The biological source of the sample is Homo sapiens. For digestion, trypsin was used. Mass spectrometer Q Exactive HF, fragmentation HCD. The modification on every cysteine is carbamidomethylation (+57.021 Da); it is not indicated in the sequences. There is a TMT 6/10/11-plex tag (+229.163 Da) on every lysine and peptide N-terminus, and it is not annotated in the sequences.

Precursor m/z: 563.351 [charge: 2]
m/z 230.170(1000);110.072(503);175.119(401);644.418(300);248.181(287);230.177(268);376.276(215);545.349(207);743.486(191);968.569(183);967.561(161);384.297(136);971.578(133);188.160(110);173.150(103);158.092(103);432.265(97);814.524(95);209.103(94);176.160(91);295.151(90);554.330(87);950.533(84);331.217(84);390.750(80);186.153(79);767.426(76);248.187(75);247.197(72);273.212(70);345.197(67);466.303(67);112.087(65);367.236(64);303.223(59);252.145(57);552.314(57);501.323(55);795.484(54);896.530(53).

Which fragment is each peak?
y1 +R = 175.119, y7 = 795.484, b1 +T = 331.217, b2 +T = 432.265, b3 +I = 545.349, b4 +V = 644.418, b5 +V = 743.486, b6 +A = 814.524, y1-NH3 = 158.092, y2-NH3 = 295.151, a1 = 303.223, imm H = 110.072, imm R-NH3 = 112.087, cleaved tag = 230.170

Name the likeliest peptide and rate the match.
{"TTIVVAHR": "99%"}

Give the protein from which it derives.
ATP-binding cassette sub-family B member 5 (ABCB5, Q2M3G0), residues 575 to 582 (not unique: other genes encoding it, 1).